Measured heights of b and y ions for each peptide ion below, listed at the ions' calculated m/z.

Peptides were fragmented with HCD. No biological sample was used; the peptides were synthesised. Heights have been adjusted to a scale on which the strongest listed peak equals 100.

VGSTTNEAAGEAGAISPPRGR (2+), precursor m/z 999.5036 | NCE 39
157.097	36	b2
175.119	55	y1
232.140	51	y2
582.347	100	y5
655.352	65	y14^2
669.379	33	y6
949.969	27	y20^2
981.559	51	y10
1167.623	62	y12
1238.660	38	y13
1309.697	23	y14

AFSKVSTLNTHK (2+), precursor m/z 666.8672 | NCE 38
147.113	27	y1
219.113	45	b2
284.172	49	y2
306.145	13	b3
385.219	28	y3
499.262	30	y4
514.298	11	y9^2
533.308	25	b5
557.814	8	y10^2
612.346	17	y5
713.394	15	y6
800.426	100	y7
899.495	73	y8
1027.589	12	y9
1114.621	27	y10

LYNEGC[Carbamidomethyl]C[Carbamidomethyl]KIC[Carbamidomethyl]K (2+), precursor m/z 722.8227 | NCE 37
147.113	30	y1
277.155	46	b2
307.143	100	y2
391.198	17	b3
420.228	31	y3
434.696	3	y6^2
463.206	14	y7^2
520.240	3	b4
527.728	10	y8^2
548.323	24	y4
577.262	3	b5
584.749	13	y9^2
666.281	8	y10^2
708.353	22	y5
737.292	3	b6
868.384	12	y6
925.405	64	y7
1025.418	6	b8
1054.448	28	y8
1138.502	2	b9
1168.491	42	y9
1331.554	5	y10

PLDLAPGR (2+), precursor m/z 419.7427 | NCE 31
175.119	7	y1
211.144	18	b2
232.140	1	y2
326.171	29	b3
329.193	22	y3
400.230	25	y4
439.255	4	b4
510.292	2	b5
513.314	43	y5
628.341	100	y6
741.425	48	y7

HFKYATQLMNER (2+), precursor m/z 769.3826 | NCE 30
175.119	9	y1
285.135	100	b2
413.230	5	b3
576.293	4	b4
627.319	21	y10^2
662.329	5	y5
700.853	25	y11^2
790.388	5	y6
891.435	20	y7
962.472	38	y8
1125.536	78	y9
1253.631	91	y10
1400.699	20	y11

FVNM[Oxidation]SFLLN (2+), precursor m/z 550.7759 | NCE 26
133.061	100	y1
246.145	31	y2
247.144	9	b2
742.323	12	b6
855.407	12	b7

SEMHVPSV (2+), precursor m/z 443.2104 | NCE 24
118.086	65	y1
205.118	20	y2
217.082	11	b2
302.171	21	y3
341.155	8	b6^2
384.671	50	b7^2
485.181	13	b4
584.250	44	b5
669.339	19	y6
681.302	8	b6
768.334	100	b7